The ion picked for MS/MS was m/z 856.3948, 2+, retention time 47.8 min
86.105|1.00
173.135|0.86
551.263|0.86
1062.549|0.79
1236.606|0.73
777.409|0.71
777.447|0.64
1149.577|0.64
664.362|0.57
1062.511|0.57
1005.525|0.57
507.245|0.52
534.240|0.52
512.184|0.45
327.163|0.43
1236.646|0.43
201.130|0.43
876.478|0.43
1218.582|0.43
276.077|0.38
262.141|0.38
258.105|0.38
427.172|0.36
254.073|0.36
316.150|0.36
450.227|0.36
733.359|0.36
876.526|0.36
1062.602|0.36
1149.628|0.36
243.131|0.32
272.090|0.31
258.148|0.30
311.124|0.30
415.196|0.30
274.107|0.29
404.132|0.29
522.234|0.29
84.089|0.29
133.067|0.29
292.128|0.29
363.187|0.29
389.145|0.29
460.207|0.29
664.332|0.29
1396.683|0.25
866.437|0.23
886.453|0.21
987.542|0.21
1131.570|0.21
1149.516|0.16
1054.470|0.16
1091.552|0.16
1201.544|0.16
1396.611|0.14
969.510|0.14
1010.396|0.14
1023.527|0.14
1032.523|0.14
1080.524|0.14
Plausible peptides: {"SIDC(+57.02)SSGEVIITSGMR": "confident"}
Chemical formula: C68H118N20O27S2; Precursor error: -9.7 ppm; Backbone bonds with an ion: 12 of 15
Fragment assignments: 173.14 [a2], 201.13 [b2], 274.11 [internal-SGE], 316.15 [b3], 363.19 [y3], 389.15 [internal-IDC(+57.02)], 450.23 [y4], 534.24 [y5-NH3], 551.26 [y5], 664.33 [y6], 777.45 [y7], 876.48 [y8], 987.54 [y9-H2O], 1005.53 [y9], 1062.55 [y10], 1131.57 [y11-H2O], 1149.58 [y11], 1218.58 [y12-H2O], 1236.61 [y12], 1396.68 [y13]

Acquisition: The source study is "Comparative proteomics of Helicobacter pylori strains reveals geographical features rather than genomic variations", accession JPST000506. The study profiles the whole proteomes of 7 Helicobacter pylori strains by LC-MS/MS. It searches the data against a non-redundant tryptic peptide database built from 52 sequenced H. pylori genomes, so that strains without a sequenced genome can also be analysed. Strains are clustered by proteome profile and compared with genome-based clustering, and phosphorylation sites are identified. Experimental condition: organism: Helicobacter pylori. Proteolytic enzyme: trypsin.